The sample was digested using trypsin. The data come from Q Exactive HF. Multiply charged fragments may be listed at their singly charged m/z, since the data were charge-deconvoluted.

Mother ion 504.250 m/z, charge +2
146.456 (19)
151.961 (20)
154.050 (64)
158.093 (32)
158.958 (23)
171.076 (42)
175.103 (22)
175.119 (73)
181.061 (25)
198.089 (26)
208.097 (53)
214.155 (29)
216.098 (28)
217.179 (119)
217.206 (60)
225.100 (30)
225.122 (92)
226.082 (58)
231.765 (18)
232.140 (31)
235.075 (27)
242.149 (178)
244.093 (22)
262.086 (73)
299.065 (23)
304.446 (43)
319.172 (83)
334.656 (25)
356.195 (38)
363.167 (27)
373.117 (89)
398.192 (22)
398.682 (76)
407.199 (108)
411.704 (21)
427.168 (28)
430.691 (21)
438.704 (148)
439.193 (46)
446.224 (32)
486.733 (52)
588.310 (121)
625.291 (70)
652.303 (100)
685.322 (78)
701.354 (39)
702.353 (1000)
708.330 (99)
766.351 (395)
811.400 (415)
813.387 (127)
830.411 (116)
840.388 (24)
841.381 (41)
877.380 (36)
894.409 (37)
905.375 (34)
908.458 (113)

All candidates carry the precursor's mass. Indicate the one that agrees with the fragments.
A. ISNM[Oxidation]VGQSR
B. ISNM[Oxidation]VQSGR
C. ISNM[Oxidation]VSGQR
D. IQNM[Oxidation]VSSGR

The answer is D. The matched b and y ions number 2 for A, 4 for B, 2 for C and 8 for D.

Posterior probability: 99%
Ions assigned: 158.093 [y1-NH3] | 175.119 [y1] | 214.155 [a2] | 225.122 [b2-NH3] | 232.140 [y2] | 242.149 [b2] | 319.172 [y3] | 356.195 [b3] | 438.704 [y8-H2O²⁺] | 439.193 [y8-NH3²⁺] | 588.310 [y6-CH4SO] | 652.303 [y6] | 702.353 [y7-CH4SO] | 766.351 [y7] | 830.411 [y8-CH4SO] | 877.380 [y8-NH3] | 894.409 [y8]